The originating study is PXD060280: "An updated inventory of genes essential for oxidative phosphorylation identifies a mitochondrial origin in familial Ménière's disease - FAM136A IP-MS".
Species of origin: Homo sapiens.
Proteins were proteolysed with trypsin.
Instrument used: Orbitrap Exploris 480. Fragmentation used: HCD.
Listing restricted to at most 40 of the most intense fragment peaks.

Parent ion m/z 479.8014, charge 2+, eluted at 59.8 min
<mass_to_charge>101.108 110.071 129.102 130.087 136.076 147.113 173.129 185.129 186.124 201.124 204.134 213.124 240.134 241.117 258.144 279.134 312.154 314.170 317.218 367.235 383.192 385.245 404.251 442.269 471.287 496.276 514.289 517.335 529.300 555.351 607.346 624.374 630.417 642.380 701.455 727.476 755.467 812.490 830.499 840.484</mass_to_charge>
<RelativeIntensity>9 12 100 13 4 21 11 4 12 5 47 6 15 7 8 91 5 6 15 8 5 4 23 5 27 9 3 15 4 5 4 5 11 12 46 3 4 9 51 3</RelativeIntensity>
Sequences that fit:
1. KEALLSIGK [confident, 99%]
PTMs: none
Precursor error: +2.5 ppm
Share of listed intensity explained: 78%
Species: Homo sapiens
Observed mass: 957.588 Da
Order not fixed by the main ion series: none
Interpreted peaks: 101.108 is a1 | 129.102 is y1-H2O | 130.087 is y1-NH3 | 147.113 is y1 | 173.129 is LS-CO internal | 185.129 is AL internal | 186.124 is y2-H2O | 201.124 is LS internal | 204.134 is y2 | 213.124 is b4-NH3++ | 240.134 is b2-H2O | 241.117 is b2-NH3 | 258.144 is b2 | 312.154 is b3-NH3 | 314.170 is EAL internal | 317.218 is y3 | 385.245 is ALLS internal | 404.251 is y4 | 442.269 is b4 | 471.287 is precursor-NH3++ | 517.335 is y5 | 555.351 is b5 | 624.374 is b6-H2O | 630.417 is y6 | 642.380 is b6 | 701.455 is y7 | 727.476 is a7 | 755.467 is b7 | 812.490 is b8 | 830.499 is y8